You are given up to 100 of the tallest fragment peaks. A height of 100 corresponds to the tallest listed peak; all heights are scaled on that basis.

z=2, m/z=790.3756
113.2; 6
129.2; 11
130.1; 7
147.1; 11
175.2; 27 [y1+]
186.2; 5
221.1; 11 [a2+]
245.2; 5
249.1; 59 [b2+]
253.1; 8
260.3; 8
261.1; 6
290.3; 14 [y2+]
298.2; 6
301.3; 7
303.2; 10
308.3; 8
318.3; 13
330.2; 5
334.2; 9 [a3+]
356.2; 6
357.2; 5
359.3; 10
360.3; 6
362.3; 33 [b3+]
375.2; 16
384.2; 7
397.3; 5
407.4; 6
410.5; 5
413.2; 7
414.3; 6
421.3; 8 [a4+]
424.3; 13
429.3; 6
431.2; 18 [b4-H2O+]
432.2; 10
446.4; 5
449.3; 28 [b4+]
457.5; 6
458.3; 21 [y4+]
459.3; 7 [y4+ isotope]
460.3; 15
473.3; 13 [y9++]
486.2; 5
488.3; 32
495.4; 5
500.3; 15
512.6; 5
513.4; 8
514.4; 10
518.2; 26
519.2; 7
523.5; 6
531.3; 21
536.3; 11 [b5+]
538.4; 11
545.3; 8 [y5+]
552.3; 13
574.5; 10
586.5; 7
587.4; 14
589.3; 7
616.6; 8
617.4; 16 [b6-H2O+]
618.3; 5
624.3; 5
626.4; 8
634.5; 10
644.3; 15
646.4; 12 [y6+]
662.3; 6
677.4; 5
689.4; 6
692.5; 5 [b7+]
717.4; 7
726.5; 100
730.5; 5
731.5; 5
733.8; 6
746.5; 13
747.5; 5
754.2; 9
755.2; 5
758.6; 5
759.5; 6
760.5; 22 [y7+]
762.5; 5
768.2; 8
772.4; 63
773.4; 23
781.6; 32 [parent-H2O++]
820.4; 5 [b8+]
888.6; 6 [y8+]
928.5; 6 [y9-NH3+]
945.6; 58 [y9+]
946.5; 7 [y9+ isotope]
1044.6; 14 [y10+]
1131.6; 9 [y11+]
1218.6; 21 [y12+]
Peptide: [Gln->pyro-Glu]-QHLSSVGQNTSPADR - 99%
Modified residues: cyclisation to pyroglutamate on the N-terminus
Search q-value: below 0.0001
Neutral mass: 1578.737 Da

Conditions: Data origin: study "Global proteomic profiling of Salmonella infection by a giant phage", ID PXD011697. Species of origin: Salmonella phage SPN3US. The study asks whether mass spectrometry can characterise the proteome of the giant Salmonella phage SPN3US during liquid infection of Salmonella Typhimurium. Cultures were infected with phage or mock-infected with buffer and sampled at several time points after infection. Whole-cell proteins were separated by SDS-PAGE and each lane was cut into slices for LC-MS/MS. Sample details: material: cells; medium: M9CA medium with glucose. Proteins were subjected to digestion with trypsin. Which instrument? Orbitrap Fusion Lumos. Low-resolution MS/MS; allow 0.5 m/z on fragment masses.